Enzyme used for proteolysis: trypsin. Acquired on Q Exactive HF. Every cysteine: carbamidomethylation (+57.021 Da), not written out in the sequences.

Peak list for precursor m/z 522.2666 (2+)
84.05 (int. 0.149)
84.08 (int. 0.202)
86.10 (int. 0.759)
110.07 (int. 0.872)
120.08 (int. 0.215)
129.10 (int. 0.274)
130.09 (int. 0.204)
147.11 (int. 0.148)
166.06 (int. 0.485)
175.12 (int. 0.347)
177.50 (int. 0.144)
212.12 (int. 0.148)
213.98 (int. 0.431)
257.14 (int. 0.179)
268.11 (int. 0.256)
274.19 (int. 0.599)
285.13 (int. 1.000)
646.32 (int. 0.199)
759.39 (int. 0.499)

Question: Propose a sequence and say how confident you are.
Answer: FHLGDAEVR - 0.99

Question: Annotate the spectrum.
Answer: 84.05: immonium E-18 | 86.10: immonium L/I | 110.07: immonium H | 120.08: immonium F | 175.12: y1 | 257.14: a2 | 274.19: y2 | 285.13: b2 | 646.32: y6 | 759.39: y7

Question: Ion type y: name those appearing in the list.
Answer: y1, y2, y6 and y7.

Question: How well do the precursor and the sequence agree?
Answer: Calculated m/z: 522.2671; error: -0.9 ppm.

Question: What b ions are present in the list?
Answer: b2.

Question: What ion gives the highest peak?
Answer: m/z 285.13 is identified as b2, representing the first 2 residues (FH), charge 1+.